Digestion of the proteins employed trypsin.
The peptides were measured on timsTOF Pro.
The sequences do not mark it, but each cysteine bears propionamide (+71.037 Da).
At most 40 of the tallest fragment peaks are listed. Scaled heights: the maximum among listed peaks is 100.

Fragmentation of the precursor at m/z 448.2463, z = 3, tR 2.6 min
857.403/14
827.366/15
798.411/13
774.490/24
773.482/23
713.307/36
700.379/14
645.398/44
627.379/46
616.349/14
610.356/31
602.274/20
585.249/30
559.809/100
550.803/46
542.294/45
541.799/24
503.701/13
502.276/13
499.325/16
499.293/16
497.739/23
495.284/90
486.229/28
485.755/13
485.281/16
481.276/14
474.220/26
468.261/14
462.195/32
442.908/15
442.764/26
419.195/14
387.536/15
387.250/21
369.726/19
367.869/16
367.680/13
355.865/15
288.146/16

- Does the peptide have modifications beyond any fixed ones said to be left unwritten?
  Yes, the following: cyclisation to pyroglutamate on the N-terminus.

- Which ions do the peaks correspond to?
  387.250 = y6++, 442.764 = y7-H2O++, 474.220 = internal ESEK, 495.284 = y8++, 499.325 = y4-NH3, 550.803 = y9-H2O++, 559.809 = y9++, 616.349 = y10++, 627.379 = y5-H2O, 645.398 = y5, 773.482 = y6, 827.366 = b7

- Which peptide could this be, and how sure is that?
  [-18.0106]-ELESEKEQLKK (0.85); alternatively another sequence or form (0.15)